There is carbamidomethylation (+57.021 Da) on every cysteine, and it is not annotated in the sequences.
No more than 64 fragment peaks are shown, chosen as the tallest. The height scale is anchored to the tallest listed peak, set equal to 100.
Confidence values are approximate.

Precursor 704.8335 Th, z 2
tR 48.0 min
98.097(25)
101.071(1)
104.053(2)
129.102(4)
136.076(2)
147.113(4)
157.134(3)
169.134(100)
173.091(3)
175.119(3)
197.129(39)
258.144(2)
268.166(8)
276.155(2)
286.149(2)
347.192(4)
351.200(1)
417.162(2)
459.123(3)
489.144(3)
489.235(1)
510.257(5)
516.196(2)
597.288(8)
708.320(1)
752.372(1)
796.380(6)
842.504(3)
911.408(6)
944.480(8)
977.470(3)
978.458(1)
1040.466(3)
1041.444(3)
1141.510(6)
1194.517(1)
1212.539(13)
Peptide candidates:
1) (+26.02)-AVATEDAQSYAEK [0.75]
Observed mass: 1407.652 Da
Labelled peaks: 169.134 is a2; 197.129 is b2; 1212.539 is y11; 597.288 is y5; 268.166 is b3; 1141.510 is y10; 796.380 is y7; 911.408 is y8; 510.257 is y4; 347.192 is y3; 147.113 is y1; 129.102 is y1-H2O; 1040.466 is y9; 173.091 is internal AT; 258.144 is y2-H2O; 136.076 is imm Y; 417.162 is internal ATED; 276.155 is y2; 351.200 is b4-H2O; 1194.517 is y11-H2O; 708.320 is y6-NH3; 101.071 is imm Q

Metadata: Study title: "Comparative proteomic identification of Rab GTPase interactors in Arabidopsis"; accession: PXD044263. This one is from Arabidopsis thaliana. Conditions of this sample: strain: Col-0; material: roots; treatment: naphthyl acetic acid; dose: 5 µM; time: 3 days after treatment (17 days growth); medium: 0.3x Murashige and Skoog, 1% sucrose, liquid; extract: anti-GFP co-immunoprecipitation of crosslinked microsomes. The digest was prepared with trypsin. These spectra were measured on Q Exactive.